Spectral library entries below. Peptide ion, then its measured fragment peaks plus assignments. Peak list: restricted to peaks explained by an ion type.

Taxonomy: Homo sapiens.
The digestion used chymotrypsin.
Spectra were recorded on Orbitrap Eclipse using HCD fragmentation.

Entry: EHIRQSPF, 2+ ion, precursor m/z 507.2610
120.08 34 imm. F
166.09 17 y1
239.11 12 a2
249.10 58 b2-H2O
263.14 96 y2
267.11 55 b2
323.67 19 b5-H2O 2+
367.19 25 b6-H2O 2+
376.20 16 b6 2+
380.19 13 b3
442.74 38 y7 2+
518.28 17 b4-H2O
634.33 54 y5
723.39 34 a6
733.37 61 b6-H2O
747.41 100 y6
751.38 41 b6
Conf.: near certain

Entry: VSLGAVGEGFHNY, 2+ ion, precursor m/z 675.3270
120.08 25 imm. F
136.08 80 imm. Y
159.11 24 a2
182.08 44 y1
187.11 45 b2
228.13 20 internal GAV
242.15 29 internal LGA
258.15 23 internal SLG
282.18 19 b3-H2O
329.18 39 internal SLGA
339.20 22 b4-H2O
410.24 22 b5-H2O
428.25 23 b5
433.18 69 y3
637.27 37 y5
823.34 100 y7
922.41 51 y8
993.45 24 y9
1050.47 71 y10
1051.47 77 y10 isotope
1163.56 20 y11
1164.55 20 y11 isotope
Conf.: near certain

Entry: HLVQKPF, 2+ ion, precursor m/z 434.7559
120.08 63 imm. F
166.09 32 y1
223.16 78 a2
251.15 89 b2
263.14 100 y2
332.21 44 b3-H2O
341.22 9 internal LVQ
350.22 23 b3
352.21 10 b6 2+
391.23 17 y3
478.28 25 b4
Conf.: very likely